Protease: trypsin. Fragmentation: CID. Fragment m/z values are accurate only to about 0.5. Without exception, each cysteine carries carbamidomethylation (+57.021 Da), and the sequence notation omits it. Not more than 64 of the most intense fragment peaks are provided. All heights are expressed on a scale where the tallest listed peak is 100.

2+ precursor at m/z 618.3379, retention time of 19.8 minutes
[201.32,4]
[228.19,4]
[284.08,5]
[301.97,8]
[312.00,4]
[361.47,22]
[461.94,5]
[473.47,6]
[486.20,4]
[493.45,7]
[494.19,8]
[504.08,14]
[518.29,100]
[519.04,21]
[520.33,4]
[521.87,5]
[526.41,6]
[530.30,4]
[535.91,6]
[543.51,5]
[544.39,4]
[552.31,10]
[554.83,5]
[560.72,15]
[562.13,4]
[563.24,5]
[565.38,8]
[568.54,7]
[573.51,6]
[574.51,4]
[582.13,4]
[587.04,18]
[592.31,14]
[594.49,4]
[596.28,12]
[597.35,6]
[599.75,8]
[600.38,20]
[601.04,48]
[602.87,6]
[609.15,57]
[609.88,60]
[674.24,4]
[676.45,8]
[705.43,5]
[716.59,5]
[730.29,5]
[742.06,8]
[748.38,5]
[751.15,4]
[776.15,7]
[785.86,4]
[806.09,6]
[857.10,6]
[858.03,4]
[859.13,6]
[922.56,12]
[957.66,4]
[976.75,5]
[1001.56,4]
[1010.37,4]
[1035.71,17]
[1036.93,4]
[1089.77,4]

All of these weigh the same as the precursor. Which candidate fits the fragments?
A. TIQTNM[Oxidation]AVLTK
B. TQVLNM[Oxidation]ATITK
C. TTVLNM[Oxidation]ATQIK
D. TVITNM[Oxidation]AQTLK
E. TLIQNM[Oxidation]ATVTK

D

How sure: 85%
What each peak is: 201.32 [b2], 361.47 [y3], 461.94 [y8 2+], 518.29 [y9 2+], 543.51 [y5-NH3], 609.15 [p-H2O 2+], 676.45 [b6], 922.56 [y8], 976.75 [b9], 1035.71 [y9], 1089.77 [b10]